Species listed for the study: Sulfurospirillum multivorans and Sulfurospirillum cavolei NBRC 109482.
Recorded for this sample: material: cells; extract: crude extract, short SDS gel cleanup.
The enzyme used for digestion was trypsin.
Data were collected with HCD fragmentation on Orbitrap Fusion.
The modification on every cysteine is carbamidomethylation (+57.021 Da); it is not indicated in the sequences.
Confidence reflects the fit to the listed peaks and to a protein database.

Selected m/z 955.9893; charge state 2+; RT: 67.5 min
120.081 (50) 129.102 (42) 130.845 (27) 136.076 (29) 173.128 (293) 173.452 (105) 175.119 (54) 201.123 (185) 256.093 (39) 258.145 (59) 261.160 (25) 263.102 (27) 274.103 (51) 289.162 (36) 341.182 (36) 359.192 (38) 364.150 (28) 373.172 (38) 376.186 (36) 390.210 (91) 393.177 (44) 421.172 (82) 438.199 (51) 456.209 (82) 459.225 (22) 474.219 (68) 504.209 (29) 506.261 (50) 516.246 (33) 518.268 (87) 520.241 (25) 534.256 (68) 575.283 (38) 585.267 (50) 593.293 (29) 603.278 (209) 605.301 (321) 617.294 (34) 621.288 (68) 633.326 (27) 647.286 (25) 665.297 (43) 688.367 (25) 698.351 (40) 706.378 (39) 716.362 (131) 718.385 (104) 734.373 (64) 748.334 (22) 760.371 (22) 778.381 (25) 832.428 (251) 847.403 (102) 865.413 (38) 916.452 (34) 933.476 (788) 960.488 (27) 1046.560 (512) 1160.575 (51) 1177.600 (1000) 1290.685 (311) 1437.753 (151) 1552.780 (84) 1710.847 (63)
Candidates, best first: {"TVGTDFIMITNISQTNR": 0.99}
Modified residues: none; Chemical formula: C81H135N23O28S; Precursor error: +3.8 ppm; Cleavages seen: 15 of 16; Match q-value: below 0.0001; Observed mass: 1909.964 Da
Assignments: y1 at 175.119, y2 at 289.162, y3 at 390.210, y4 at 518.268, y5 at 605.301, y6 at 718.385, y7 at 832.428, y8 at 933.476, y9 at 1046.560, y10 at 1177.600, y11 at 1290.685, y12 at 1437.753, y13 at 1552.780, y15 at 1710.847, b2 at 201.123, b3 at 258.145, b4 at 359.192, b5 at 474.219, b6 at 621.288, b7 at 734.373, b8 at 865.413, y8-NH3 at 916.452, y10-NH3 at 1160.575, b4-H2O at 341.182, b5-H2O at 456.209, b6-H2O at 603.278, b7-H2O at 716.362, b8-H2O at 847.403, b9-H2O at 960.488, a2 at 173.128, a6 at 593.293, a7 at 706.378, internal-GTD-H2O at 256.093, internal-FI at 261.160, internal-DF at 263.102, internal-GTD at 274.103, internal-TDF at 364.150, internal-VGTD at 373.172, internal-DFI at 376.186, internal-GTDF at 421.172, Imm-F at 120.081